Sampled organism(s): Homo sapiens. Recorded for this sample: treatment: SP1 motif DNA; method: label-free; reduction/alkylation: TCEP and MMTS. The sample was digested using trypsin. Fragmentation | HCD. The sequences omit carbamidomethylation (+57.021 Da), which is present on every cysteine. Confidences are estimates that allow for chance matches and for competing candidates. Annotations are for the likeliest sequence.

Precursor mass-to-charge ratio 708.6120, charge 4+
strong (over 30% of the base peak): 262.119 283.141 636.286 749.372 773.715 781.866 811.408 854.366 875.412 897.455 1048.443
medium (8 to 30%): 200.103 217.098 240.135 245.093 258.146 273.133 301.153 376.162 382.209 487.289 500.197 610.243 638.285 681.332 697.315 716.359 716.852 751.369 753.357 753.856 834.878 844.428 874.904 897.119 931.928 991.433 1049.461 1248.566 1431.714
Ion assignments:
200.10,b2
240.14,int(GTV-H2O)
258.15,int(GTV)
273.13,y4-NH3^2
283.14,b3-H2O
301.15,b3
382.21,b4-H2O
716.36,y12^2
773.72,y20^3
781.87,y13^2
811.41,y21^3
844.43,y22^3
897.12,y24^3
897.46,y24^3 iso1
1431.71,y12
Top hit: [Carbamyl]-VGTVIGSNKLEQMPSKEDAIEHFMK - fairly confident
Chemical formula: C122H199N33O40S2
Matched intensity: 41%
Backbone bonds with an ion: 7 of 24
Protein: Poly [ADP-ribose] polymerase 1 (PARP1, P09874)
Residues: 592-616
Observed mass: 2830.419 Da
Residues whose order the peaks leave open: G6-Q12, P14-K25